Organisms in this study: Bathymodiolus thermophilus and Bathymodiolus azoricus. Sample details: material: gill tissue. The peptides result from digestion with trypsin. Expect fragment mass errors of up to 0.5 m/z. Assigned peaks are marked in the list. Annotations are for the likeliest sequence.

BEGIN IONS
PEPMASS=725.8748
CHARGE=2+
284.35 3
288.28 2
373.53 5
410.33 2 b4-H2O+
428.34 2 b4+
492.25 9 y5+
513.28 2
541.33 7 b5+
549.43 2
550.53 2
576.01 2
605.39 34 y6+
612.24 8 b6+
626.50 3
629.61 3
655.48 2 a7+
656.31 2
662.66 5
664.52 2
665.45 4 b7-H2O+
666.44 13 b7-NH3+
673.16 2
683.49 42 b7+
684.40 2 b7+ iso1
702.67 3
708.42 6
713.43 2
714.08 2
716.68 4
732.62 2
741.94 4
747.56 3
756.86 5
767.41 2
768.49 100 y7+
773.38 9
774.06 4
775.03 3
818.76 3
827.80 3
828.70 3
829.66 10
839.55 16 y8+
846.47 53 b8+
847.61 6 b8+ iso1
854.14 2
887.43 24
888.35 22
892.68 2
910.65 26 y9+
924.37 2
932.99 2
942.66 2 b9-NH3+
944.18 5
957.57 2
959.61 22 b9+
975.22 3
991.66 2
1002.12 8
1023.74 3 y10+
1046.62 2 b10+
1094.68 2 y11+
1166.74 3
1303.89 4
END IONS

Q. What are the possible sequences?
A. EINAIAAYISSGLE
Match probability: 99%